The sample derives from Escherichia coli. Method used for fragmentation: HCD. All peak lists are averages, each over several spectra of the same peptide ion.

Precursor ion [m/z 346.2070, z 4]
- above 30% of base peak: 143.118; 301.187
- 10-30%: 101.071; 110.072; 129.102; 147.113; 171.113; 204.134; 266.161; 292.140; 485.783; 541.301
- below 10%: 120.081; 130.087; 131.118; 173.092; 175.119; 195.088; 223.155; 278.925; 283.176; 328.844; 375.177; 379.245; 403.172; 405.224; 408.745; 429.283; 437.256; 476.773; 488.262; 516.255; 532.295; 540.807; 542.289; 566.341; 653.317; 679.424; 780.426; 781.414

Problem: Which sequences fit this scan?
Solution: IGIQPGHIHKPGK
Confidence in the match: very strong, 99%

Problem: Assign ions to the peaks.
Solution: 147.113 is y(1); 204.134 is y(2); 301.187 is y(3); 429.283 is y(4); 679.424 is y(6); 437.256 is y(8)²⁺; 485.783 is y(9)²⁺; 171.113 is b(2); 129.102 is y(1)-H2O; 130.087 is y(1)-NH3; 283.176 is y(3)-H2O; 143.118 is a(2); 195.088 is int(GH); 266.161 is int(HK); 292.140 is int(PGH); 379.245 is int(IHK); 405.224 is int(PGHI); 542.289 is int(PGHIH); 101.071 is imm(Q); 110.072 is imm(H)

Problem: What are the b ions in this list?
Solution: b2.

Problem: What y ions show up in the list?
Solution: y1, y2, y3, y4, y6, y8 and y9.